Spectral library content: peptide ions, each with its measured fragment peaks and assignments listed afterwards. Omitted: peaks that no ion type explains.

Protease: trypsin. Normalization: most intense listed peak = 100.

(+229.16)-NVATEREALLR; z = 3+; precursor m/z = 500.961
[112.087,15] "imm. R-NH3"
[158.092,27] "y1-NH3"
[175.119,100] "y1"
[230.170,68] "intact tag"
[344.213,20] "b1"
[379.237,13] "y6^2+"
[443.281,30] "b2"
[472.323,15] "y4"
[514.318,20] "b3"
[515.280,9] "b7^2+"
[550.798,20] "b8^2+"
[601.366,16] "y5"
[607.340,22] "b9^2+"
[615.366,9] "b4"
Assignment confidence: 99%

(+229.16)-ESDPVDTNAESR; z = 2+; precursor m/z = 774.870
[112.087,5] "imm. R-NH3"
[158.092,10] "y1-NH3"
[175.119,17] "y1"
[230.170,28] "intact tag"
[245.124,7] "y2-NH3"
[262.150,36] "y2"
[312.155,6] "internal-DPV"
[331.217,13] "a1"
[359.212,18] "b1"
[446.243,10] "b2"
[543.259,5] "b3-H2O"
[561.270,100] "b3"
[658.324,5] "b4"
[677.319,47] "y6"
[729.398,4] "a5"
[757.391,11] "b5"
[765.866,4] "prec-H2O^2+"
[792.347,6] "y7"
[872.420,21] "b6"
[955.454,3] "b7-H2O"
[988.466,57] "y9"
[1158.542,3] "b9"
[1190.519,3] "y11"
Assignment confidence: 99%

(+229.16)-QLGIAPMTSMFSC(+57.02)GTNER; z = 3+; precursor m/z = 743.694
[120.081,57] "imm. F"
[175.119,20] "y1"
[201.105,12] "internal-PM-CO"
[229.100,14] "internal-PM"
[230.170,49] "intact tag"
[312.137,21] "internal-PMT-H2O"
[330.149,8] "internal-PMT"
[358.228,16] "b1"
[471.312,11] "b2"
[528.334,49] "b3"
[576.271,15] "y5"
[613.422,12] "a4"
[641.417,60] "b4"
[712.454,100] "b5"
[736.305,16] "y6"
[823.335,36] "y7"
[940.548,7] "b7"
[970.403,27] "y8"
[1101.439,6] "y9"
[1188.474,7] "y10"
Assignment confidence: 99%

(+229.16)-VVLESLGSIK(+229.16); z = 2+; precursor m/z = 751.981
[230.170,100] "intact tag"
[301.243,40] "a1"
[329.238,74] "b1"
[376.275,44] "y1"
[400.310,7] "a2"
[428.306,48] "b2"
[489.359,14] "y2"
[541.390,24] "b3"
[576.390,12] "y3"
[633.412,28] "y4"
[670.432,24] "b4"
[739.455,6] "b5-H2O"
[746.496,11] "y5"
[757.464,20] "b5"
[833.527,22] "y6"
[852.534,6] "b6-H2O"
[870.549,5] "b6"
[927.569,8] "b7"
[962.570,11] "y7"
[1014.603,6] "b8"
[1075.654,14] "y8"
[1174.722,13] "y9"
Assignment confidence: 99%

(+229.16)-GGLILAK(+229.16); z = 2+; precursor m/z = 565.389
[230.170,99] "intact tag"
[259.196,8] "a1"
[287.191,18] "b1"
[316.217,8] "a2"
[344.212,34] "b2"
[376.275,54] "y1"
[429.301,48] "a3"
[447.312,63] "y2"
[457.296,100] "b3"
[542.385,25] "y3-H2O"
[560.396,62] "y3"
[570.380,99] "b4"
[655.469,8] "y4-H2O"
[673.480,28] "y4"
[683.464,58] "b5"
[726.505,3] "a6"
[754.501,28] "b6"
[786.562,4] "y5"
[843.586,9] "y6"
Assignment confidence: 99%

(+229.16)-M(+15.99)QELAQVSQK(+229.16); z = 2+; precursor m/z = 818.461
[230.170,41] "intact tag"
[376.275,24] "y1"
[377.205,5] "b1"
[441.265,8] "b2-CH4SO"
[504.333,8] "y2"
[570.307,26] "b3-CH4SO"
[591.365,25] "y3"
[634.306,6] "b3"
[683.391,22] "b4-CH4SO"
[690.434,11] "y4"
[747.388,6] "b4"
[754.427,16] "b5-CH4SO"
[786.460,100] "prec-CH4SO^2+"
[801.466,4] "y5-NH3"
[882.487,16] "b6-CH4SO"
[889.529,10] "y6"
[981.554,8] "b7-CH4SO"
[1002.613,6] "y7"
[1068.584,3] "b8-CH4SO"
[1259.710,4] "y9"
Assignment confidence: 99%